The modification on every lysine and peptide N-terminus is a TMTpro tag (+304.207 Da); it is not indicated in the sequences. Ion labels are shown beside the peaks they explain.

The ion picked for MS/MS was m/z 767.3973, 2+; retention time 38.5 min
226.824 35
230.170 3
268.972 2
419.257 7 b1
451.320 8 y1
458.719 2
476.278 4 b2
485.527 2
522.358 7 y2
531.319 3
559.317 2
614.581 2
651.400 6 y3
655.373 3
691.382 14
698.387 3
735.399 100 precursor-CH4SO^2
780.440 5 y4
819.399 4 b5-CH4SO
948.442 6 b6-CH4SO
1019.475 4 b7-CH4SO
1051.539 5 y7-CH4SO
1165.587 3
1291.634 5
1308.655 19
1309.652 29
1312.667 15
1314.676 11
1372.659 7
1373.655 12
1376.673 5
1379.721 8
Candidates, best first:
  NGMM[Oxidation]EEAK - low
  NGM[Oxidation]MEEAK - very low
Too few site-determining ions to place the modification firmly.
Source protein: Protein translocase subunit SecD (secD, Q6MKZ2)
Location: 361-368
Precursor neutral mass: 1532.780 Da

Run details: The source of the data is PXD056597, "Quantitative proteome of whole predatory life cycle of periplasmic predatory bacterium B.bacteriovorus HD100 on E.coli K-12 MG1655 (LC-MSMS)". Organism: Bdellovibrio bacteriovorus HD100. The proteins had been digested by trypsin. Acquisition instrument: Orbitrap Fusion Lumos.